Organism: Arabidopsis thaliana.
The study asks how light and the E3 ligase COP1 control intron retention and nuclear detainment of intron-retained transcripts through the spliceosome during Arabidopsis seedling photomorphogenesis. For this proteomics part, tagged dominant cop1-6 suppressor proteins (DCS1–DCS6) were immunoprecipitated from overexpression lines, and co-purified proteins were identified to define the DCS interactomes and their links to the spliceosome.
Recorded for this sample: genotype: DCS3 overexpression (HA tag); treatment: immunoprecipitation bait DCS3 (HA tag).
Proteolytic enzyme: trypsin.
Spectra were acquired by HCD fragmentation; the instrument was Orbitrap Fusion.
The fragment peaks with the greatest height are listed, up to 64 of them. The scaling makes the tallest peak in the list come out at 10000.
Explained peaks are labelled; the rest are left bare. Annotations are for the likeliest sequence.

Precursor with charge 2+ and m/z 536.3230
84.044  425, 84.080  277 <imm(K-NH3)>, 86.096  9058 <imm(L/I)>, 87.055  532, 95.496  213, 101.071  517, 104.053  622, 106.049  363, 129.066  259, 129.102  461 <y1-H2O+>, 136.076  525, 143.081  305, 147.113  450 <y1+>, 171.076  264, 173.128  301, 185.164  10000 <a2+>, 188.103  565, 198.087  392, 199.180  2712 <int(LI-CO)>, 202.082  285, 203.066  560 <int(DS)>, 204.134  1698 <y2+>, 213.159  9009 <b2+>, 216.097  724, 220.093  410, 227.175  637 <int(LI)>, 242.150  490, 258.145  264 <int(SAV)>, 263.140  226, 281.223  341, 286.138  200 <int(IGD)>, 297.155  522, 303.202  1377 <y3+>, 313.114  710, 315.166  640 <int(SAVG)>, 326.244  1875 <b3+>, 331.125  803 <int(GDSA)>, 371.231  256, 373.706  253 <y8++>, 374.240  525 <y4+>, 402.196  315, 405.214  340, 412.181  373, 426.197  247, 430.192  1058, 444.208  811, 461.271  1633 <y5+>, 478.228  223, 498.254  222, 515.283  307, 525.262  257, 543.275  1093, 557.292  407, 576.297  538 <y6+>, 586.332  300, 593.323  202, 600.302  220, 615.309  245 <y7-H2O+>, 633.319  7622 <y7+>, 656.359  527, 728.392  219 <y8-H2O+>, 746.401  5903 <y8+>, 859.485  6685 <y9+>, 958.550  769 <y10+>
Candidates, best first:
  IVLIGDSAVGK | 50%
  IVIIGDSAVGK | 50%
Leucine and isoleucine cannot be told apart here.
Measured neutral mass: 1070.631 Da